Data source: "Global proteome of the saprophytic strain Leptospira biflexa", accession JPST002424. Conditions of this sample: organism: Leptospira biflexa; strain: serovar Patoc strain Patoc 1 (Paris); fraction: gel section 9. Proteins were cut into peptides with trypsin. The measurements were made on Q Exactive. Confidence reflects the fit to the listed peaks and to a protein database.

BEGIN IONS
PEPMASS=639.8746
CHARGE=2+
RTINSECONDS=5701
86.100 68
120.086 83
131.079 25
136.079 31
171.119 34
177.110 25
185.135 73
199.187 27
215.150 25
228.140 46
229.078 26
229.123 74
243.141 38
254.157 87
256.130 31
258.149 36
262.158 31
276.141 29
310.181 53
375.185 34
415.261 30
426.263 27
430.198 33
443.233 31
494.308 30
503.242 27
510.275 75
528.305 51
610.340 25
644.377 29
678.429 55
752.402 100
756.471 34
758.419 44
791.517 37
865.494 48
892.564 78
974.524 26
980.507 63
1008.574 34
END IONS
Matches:
  GTLDTLAIIAYK: 90%
Modified residues: none
Molecular formula: C59H99N13O18
Calculated monoisotopic mass: 1277.7231 Da
Precursor error: +9.0 ppm
Backbone bonds with an ion: 5 of 11
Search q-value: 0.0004
Neutral mass: 1277.735 Da
Interpreted peaks: immonium L/I at 86.100, immonium Y at 136.079, b3-H2O+ at 254.157, y2+ at 310.181, y4+ at 494.308, y6+ at 678.429, y7+ at 791.517, y8+ at 892.564